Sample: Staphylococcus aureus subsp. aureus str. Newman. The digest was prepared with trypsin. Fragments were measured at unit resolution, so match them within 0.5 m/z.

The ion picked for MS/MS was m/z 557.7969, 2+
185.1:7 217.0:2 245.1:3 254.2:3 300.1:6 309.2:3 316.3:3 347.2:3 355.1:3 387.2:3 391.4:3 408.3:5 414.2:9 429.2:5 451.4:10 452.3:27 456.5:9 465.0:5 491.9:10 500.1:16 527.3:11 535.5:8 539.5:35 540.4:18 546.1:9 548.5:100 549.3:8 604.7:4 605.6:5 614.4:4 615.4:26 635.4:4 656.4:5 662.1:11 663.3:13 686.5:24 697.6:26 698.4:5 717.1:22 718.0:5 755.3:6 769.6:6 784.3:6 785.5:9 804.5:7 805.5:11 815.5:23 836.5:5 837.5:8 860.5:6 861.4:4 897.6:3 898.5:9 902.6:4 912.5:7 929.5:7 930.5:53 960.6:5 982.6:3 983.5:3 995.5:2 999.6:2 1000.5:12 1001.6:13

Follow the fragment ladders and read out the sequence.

The precursor at m/z 557.7969 with charge 2+ has a neutral mass of 1113.579 Da.

y series from the C-terminal end, starting value H2O + H+ (19.018):
y? 452.3: +433.3 = a gap of unknown composition
y? 615.4: +163.1 = Y
y? 686.5: +71.1 = A
y? 815.5: +129.0 = E
y? 930.5: +115.0 = D
y? 1001.6: +71.1 = A
What remains between the final y ion and the whole peptide (MH+)? 113.0 = L/I

b-ion ladder, read starting at the N-terminus, from a single proton (1.007):
b2 185.1: +184.1 = possibly A + L/I, or P + S
b3 300.1: +115.0 = D
b4 429.2: +129.1 = E
b5 500.1: +70.9 = A
b6 663.3: +163.2 = Y
b? 960.6: +297.3 = possibly C(+57.02) + H
Delta (MH+ - H2O - last b): 136.0 = a gap of unknown composition

These singly charged ions give only part of the sequence: LADEAY{297.3}{136.0}. Each L may be isoleucine.

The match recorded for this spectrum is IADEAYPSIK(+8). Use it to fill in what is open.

297.3 Da is PSI, whose residues add up to 297.169.
136.0 Da is K(+8), whose residues add up to 136.109.
Peptide mass: 1113.580 Da (calculated).

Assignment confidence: very high, 99%
Assignments: 185.1 [b2], 300.1 [b3], 408.3 [y7²⁺], 429.2 [b4], 452.3 [y4], 500.1 [b5], 548.5 [precursor-H2O²⁺], 615.4 [y5], 663.3 [b6], 686.5 [y6], 815.5 [y7], 912.5 [y8-H2O], 930.5 [y8], 960.6 [b9], 1001.6 [y9]